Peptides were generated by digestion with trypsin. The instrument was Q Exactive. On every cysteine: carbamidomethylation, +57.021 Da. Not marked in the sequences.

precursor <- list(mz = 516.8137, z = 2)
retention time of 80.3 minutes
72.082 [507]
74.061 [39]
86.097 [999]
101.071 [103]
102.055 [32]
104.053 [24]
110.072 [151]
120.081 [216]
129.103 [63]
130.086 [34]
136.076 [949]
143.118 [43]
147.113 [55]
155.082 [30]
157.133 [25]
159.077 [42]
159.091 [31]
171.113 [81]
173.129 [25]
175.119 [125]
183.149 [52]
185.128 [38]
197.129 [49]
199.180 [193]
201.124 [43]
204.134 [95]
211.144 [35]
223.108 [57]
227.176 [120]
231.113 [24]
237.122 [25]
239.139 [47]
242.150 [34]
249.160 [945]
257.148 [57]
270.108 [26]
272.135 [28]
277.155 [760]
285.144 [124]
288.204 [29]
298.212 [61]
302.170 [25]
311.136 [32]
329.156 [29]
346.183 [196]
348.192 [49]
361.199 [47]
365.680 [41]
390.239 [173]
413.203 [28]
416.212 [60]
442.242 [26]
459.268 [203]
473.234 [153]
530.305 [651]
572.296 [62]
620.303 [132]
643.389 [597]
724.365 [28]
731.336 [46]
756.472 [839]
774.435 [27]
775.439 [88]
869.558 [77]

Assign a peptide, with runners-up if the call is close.
YLLLALGNR - 99%

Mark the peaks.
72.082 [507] unassigned
74.061 [39] unassigned
86.097 [999] imm. L/I
101.071 [103] unassigned
102.055 [32] unassigned
104.053 [24] unassigned
110.072 [151] unassigned
120.081 [216] unassigned
129.103 [63] unassigned
130.086 [34] unassigned
136.076 [949] imm. Y
143.118 [43] internal LG-CO
147.113 [55] unassigned
155.082 [30] unassigned
157.133 [25] internal LA-CO
159.077 [42] unassigned
159.091 [31] unassigned
171.113 [81] internal LG
173.129 [25] unassigned
175.119 [125] y1
183.149 [52] unassigned
185.128 [38] internal LA
197.129 [49] unassigned
199.180 [193] internal LL-CO
201.124 [43] unassigned
204.134 [95] unassigned
211.144 [35] unassigned
223.108 [57] unassigned
227.176 [120] internal LL
231.113 [24] unassigned
237.122 [25] unassigned
239.139 [47] unassigned
242.150 [34] internal ALG
249.160 [945] a2
257.148 [57] unassigned
270.108 [26] unassigned
272.135 [28] y2-NH3
277.155 [760] b2
285.144 [124] unassigned
288.204 [29] unassigned
298.212 [61] internal LLA
302.170 [25] unassigned
311.136 [32] unassigned
329.156 [29] y3-NH3
346.183 [196] y3
348.192 [49] unassigned
361.199 [47] unassigned
365.680 [41] unassigned
390.239 [173] b3
413.203 [28] unassigned
416.212 [60] unassigned
442.242 [26] y4-NH3
459.268 [203] y4
473.234 [153] unassigned
530.305 [651] y5
572.296 [62] unassigned
620.303 [132] unassigned
643.389 [597] y6
724.365 [28] unassigned
731.336 [46] unassigned
756.472 [839] y7
774.435 [27] unassigned
775.439 [88] unassigned
869.558 [77] y8

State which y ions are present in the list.
y1, y3, y4, y5, y6, y7 and y8.